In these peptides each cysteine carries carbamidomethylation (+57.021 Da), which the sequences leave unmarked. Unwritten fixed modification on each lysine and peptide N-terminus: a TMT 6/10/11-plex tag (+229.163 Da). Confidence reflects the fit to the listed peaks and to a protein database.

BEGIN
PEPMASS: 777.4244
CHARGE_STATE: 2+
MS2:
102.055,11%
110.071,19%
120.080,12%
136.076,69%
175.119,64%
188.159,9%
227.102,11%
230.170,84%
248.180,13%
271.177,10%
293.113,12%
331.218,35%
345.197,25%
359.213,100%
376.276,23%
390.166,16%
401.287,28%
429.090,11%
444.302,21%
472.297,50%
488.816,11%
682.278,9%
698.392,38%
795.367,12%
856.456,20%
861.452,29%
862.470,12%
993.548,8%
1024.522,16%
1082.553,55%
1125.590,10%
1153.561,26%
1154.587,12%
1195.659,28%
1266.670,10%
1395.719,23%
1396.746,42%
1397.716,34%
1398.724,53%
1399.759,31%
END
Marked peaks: 175.12 [y1]; 401.29 [y3]; 856.46 [y6]; 1082.55 [y8]; 359.21 [b1]; 472.30 [b2]; 698.39 [b4]; 861.45 [b5]; 1024.52 [b6]; 1153.56 [b7]; 271.18 [y2-NH3]; 331.22 [a1]; 444.30 [a2]; 227.10 [internal-PE]; 293.11 [internal-EY]; 390.17 [internal-PEY]; 102.06 [imm E]; 136.08 [imm Y]; 230.17 [cleaved tag]
Putative IDs:
  ELPEYYELIR, probability 0.99
Modified residues: only the fixed ones; Formula: C70[13C]4H113N14[15N]O21; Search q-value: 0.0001; Neutral mass: 1552.834 Da; Order not fixed by the main ion series: P3-E4

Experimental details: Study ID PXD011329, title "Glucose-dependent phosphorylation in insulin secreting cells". Origin (species): Rattus norvegicus. Conditions of this sample: strain: INS-1E; material: cell lysate; medium: Krebs-Ringer bicarbonate HEPES buffer; multiplexed conditions: high glucose 16.7 mM and low glucose 2.5 mM at 5, 30 and 60 min. Protein digestion was performed with trypsin. MS instrument: LTQ Orbitrap Elite.